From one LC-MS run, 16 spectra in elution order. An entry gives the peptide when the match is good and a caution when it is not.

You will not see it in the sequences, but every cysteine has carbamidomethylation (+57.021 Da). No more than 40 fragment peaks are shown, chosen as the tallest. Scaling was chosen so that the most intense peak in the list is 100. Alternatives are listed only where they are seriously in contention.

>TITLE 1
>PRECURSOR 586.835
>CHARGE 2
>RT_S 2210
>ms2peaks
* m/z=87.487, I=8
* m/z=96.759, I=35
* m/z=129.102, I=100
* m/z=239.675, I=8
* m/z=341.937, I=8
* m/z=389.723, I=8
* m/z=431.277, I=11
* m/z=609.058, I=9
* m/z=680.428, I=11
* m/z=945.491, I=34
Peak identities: {"y9": 945.491, "y1-H2O": 129.102}
Call: KVAINALNDSK
ID confidence: 60%
Not ruled out: none close
Measured neutral mass: 1171.655 Da

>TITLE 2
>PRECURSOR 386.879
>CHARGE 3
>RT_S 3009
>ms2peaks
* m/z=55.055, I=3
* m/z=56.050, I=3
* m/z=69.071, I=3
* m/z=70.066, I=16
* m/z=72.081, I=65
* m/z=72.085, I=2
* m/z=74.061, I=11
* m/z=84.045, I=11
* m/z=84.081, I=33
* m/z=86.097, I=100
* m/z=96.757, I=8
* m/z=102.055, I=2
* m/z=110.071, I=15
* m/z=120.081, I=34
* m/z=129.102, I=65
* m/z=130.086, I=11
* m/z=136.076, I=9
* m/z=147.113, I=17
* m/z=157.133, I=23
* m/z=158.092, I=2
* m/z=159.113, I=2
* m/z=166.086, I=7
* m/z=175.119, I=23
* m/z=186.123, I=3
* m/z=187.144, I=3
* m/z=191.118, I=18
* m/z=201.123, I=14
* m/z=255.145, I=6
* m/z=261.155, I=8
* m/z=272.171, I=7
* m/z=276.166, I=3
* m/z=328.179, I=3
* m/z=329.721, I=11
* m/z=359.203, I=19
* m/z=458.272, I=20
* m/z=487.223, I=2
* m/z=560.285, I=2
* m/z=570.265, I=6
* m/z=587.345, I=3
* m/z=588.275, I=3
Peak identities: {"y1": 175.119, "y2": 272.171, "y3": 359.203, "y4": 458.272, "b3^2": 158.092, "b5": 487.223, "b6": 588.275, "y2-NH3": 255.145, "b6-H2O": 570.265, "Imm-P": 70.066, "Imm-V": 72.081, "Imm-T": 74.061, "Imm-L/I": 86.097}
Call: GRTDGTIVSPR
ID confidence: 95%
Not ruled out: none close
Modifications: none; Backbone bonds with an ion: 7 of 10; Measured neutral mass: 1157.615 Da; Residues whose order the peaks leave open: G1-T3, D4-G5

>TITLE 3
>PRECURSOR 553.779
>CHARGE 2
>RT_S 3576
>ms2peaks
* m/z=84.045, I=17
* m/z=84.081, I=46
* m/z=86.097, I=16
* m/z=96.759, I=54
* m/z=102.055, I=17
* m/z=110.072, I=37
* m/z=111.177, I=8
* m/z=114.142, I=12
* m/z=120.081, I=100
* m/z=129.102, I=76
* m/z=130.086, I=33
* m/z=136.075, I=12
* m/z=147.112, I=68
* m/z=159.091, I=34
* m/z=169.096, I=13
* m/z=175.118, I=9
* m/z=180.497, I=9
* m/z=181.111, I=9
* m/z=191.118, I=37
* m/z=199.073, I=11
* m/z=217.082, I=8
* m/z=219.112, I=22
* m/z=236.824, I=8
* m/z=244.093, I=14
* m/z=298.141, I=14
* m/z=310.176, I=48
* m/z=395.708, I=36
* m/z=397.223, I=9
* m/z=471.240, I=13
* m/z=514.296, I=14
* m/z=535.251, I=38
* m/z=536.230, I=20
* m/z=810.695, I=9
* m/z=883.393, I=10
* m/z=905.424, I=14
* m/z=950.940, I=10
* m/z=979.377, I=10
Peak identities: none
Call: unassigned
Measured neutral mass: 1105.543 Da

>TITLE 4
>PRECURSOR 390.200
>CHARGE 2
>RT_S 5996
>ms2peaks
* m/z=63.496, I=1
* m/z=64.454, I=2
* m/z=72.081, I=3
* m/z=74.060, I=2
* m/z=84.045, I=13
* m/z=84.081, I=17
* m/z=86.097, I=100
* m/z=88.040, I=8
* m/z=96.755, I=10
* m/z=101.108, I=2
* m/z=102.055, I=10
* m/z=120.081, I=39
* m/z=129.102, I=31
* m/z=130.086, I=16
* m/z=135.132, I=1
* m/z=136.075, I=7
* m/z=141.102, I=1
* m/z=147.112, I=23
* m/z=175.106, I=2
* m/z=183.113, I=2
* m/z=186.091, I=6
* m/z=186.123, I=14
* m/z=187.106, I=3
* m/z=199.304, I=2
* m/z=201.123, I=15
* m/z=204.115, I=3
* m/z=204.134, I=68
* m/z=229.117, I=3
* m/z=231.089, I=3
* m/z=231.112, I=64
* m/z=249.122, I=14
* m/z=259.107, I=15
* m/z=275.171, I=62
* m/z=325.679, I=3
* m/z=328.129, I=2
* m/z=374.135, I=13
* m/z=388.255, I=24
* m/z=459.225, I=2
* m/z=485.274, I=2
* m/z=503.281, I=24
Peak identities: {"y1": 147.112, "y2": 204.134, "y3": 275.171, "y4": 388.255, "y5": 503.281, "y6^2": 325.679, "y1-H2O": 129.102, "y1-NH3": 130.086, "y2-H2O": 186.123, "y2-NH3": 187.106, "y5-H2O": 485.274, "b2-H2O": 259.107, "b3-H2O": 374.135, "a1": 102.055, "a2": 249.122, "internal-DL-CO": 201.123, "internal-DL": 229.117, "Imm-E-H2O": 84.045, "Imm-K-NH3": 84.081, "Imm-L/I": 86.097, "Imm-D": 88.040, "Imm-K": 101.108, "Imm-F": 120.081}
Call: EFDLAGK
ID confidence: 98%
Not ruled out: none close
Modifications: none; Backbone bonds with an ion: 6 of 6; Measured neutral mass: 778.385 Da; Residues whose order the peaks leave open: none

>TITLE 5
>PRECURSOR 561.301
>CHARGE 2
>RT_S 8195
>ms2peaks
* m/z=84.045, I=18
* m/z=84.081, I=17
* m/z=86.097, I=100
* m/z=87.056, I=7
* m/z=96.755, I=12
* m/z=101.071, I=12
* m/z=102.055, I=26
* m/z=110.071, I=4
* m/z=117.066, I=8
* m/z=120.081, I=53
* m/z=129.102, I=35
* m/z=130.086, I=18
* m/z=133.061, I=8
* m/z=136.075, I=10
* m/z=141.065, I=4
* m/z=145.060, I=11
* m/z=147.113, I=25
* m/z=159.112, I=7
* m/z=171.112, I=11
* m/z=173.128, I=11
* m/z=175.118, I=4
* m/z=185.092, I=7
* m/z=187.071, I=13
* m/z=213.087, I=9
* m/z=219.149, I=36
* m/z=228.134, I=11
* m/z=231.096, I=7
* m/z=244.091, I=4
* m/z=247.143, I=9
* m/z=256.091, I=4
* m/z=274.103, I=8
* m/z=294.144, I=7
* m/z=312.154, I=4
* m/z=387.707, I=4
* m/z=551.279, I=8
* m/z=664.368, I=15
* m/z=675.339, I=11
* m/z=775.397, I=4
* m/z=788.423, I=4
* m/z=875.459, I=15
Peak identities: {"y1": 175.118, "y6": 675.339, "y7": 788.423, "y8": 875.459, "b2": 247.143, "a2": 219.149, "Imm-E-H2O": 84.045, "Imm-L/I": 86.097, "Imm-N": 87.056, "Imm-E": 102.055, "Imm-F": 120.081}
Call: FVSLSANEVR
ID confidence: 65%
Not ruled out: none close
Measured neutral mass: 1120.587 Da

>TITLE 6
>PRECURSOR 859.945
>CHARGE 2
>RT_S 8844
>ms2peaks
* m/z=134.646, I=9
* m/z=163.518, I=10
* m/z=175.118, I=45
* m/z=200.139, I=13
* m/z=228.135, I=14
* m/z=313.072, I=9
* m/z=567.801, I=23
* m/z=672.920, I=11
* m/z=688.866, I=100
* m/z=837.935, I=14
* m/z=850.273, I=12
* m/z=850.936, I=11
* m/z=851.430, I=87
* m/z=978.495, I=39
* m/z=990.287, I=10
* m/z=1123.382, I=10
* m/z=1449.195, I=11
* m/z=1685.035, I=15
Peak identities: none
Call: unidentified
Measured neutral mass: 1717.875 Da

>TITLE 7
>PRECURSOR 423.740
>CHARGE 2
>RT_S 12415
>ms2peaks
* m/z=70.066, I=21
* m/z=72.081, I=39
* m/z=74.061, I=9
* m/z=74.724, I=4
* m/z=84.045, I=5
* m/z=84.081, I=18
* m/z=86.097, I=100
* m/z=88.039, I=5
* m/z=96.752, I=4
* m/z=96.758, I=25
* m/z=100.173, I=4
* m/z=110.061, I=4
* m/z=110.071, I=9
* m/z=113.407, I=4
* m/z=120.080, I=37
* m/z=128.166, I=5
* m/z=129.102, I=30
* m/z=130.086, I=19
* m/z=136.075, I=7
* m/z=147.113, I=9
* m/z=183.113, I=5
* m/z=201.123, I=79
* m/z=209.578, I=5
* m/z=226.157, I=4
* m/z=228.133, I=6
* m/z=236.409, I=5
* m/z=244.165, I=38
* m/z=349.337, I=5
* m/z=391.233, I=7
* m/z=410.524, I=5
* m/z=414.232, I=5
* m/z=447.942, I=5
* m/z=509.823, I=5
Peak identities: none
Call: not identified
Measured neutral mass: 845.465 Da

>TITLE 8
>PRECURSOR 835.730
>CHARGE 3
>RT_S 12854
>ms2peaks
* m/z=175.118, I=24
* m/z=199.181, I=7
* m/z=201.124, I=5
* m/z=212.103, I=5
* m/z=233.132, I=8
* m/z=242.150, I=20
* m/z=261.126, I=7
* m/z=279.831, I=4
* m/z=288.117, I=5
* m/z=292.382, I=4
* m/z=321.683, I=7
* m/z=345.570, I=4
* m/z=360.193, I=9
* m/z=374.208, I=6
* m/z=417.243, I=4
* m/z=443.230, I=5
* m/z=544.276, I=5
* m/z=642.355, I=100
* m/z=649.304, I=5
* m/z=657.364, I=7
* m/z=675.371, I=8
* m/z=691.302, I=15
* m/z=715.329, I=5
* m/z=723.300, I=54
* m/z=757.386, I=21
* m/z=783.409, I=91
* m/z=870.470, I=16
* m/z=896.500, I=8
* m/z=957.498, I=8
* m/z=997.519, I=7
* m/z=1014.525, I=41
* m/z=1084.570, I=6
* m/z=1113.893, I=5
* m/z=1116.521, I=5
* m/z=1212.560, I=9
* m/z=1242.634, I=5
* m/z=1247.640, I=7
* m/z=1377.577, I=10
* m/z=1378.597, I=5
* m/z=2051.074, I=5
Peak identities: none
Call: none found
Measured neutral mass: 2504.168 Da

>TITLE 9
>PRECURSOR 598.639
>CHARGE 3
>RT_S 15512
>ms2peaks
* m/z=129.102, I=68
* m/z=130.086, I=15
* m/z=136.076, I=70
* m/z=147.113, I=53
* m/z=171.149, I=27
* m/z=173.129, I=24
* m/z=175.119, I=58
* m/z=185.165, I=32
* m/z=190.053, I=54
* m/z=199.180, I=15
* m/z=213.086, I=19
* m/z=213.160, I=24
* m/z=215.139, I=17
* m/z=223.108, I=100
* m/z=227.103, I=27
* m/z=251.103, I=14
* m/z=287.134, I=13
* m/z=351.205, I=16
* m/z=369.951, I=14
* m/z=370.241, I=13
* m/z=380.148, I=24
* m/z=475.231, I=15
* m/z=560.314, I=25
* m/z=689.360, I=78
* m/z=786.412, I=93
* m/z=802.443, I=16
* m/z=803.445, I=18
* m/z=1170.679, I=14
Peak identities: none
Call: no confident match
Measured neutral mass: 1792.895 Da

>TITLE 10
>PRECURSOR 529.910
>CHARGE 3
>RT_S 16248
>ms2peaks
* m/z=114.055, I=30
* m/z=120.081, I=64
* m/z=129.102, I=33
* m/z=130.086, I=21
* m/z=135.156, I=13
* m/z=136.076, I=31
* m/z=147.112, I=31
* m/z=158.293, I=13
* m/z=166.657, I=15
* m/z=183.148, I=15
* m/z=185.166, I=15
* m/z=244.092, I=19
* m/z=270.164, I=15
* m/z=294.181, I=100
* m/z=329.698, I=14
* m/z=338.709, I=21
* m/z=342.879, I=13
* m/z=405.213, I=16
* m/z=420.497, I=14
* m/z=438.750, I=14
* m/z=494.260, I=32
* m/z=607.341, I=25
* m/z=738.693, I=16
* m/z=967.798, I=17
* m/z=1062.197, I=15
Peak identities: none
Call: no peptide assigned
Measured neutral mass: 1586.708 Da

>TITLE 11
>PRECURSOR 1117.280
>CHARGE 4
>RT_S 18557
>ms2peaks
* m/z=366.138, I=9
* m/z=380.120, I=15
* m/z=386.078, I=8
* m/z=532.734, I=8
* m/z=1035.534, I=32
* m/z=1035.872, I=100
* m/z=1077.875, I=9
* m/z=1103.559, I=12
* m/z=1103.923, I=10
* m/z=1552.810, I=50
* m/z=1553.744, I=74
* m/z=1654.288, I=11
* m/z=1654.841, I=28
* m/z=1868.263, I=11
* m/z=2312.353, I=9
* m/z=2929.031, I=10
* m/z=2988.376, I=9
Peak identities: none
Call: unassigned
Measured neutral mass: 4465.091 Da

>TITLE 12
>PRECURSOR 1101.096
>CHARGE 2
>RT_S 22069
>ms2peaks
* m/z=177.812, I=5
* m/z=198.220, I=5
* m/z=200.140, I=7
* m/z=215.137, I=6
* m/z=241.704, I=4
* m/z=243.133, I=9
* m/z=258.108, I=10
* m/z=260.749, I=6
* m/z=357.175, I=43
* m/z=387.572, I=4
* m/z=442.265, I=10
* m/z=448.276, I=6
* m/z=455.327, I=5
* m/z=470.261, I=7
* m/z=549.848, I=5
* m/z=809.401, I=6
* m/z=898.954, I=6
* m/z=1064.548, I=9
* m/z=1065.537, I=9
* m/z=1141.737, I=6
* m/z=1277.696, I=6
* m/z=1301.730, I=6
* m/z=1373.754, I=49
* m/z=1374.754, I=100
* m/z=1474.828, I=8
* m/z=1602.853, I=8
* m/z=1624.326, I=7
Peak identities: none
Call: no reliable match
Measured neutral mass: 2200.177 Da
Several fragments fit a peptide of similar m/z: IENIQEVPLVVSDSVESITK (2+, m/z 1100.09): b2 243.133, b3 357.175, y4 448.276, b4 470.261, y10 1064.548, y13 1373.754

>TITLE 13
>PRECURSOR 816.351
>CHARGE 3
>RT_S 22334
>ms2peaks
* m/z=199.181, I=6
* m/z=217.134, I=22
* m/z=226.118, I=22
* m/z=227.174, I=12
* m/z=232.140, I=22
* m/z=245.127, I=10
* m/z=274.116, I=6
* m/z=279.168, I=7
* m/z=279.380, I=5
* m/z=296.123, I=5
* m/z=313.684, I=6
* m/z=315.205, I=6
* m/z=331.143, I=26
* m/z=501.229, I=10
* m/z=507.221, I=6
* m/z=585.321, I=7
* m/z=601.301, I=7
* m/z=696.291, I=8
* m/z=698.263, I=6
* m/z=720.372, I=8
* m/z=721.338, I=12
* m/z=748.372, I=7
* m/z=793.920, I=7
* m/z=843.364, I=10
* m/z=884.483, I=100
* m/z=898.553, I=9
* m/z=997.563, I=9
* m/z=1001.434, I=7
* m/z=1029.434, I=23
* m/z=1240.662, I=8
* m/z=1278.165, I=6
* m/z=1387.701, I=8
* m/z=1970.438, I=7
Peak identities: none
Call: no reliable match
Measured neutral mass: 2446.031 Da

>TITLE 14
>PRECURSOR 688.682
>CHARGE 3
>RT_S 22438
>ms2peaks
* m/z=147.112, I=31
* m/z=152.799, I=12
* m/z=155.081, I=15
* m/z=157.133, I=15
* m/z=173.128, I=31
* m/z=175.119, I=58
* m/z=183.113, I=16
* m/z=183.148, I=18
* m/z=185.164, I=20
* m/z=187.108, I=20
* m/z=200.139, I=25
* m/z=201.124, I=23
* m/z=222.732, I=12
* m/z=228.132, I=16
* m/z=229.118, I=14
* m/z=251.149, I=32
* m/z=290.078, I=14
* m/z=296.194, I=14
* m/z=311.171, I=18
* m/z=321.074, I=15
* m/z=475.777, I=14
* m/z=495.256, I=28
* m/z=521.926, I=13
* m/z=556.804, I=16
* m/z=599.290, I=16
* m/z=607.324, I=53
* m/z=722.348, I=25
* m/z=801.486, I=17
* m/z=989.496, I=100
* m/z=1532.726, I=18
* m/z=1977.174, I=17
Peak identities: none
Call: no confident match
Measured neutral mass: 2063.024 Da

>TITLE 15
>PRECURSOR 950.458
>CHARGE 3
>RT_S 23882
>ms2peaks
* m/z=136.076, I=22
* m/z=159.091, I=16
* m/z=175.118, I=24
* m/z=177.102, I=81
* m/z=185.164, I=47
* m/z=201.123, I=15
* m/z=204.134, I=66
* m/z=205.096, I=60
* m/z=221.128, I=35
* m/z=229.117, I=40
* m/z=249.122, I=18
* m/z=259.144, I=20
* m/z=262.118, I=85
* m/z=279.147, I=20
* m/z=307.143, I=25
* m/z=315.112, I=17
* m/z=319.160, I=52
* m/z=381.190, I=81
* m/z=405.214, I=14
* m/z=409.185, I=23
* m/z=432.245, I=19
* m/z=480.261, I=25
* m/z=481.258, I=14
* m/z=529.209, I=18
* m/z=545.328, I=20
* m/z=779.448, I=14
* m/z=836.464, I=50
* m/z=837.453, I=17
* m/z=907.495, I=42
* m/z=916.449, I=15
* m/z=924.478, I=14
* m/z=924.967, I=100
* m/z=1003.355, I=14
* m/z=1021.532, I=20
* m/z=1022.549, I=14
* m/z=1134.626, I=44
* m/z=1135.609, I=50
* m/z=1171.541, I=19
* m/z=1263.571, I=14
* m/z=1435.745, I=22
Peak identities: none
Call: unassigned
Measured neutral mass: 2848.352 Da

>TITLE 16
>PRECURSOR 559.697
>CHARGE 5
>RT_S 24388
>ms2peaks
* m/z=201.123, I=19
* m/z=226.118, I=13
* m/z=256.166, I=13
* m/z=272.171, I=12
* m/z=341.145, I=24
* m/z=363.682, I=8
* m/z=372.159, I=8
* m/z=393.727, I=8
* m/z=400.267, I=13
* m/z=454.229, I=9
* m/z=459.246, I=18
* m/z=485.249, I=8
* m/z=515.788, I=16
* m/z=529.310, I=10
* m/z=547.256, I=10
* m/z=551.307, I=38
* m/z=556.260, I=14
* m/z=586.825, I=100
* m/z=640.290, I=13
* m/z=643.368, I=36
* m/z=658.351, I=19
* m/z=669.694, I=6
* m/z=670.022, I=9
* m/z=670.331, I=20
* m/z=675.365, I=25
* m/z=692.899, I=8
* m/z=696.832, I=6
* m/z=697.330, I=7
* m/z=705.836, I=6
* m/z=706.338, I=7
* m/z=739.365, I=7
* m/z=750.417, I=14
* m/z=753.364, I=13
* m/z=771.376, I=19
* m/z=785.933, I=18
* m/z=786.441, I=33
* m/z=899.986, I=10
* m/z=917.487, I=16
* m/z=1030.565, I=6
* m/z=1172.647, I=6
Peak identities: none
Call: no reliable match
Measured neutral mass: 2793.449 Da

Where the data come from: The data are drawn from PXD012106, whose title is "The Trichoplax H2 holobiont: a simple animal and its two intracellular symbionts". Taxonomy: Trichoplax sp. H2. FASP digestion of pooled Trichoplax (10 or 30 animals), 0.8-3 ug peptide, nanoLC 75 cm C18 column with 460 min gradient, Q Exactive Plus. Conditions of this sample: material: whole animals. The protease here was trypsin. Fragmentation used: HCD.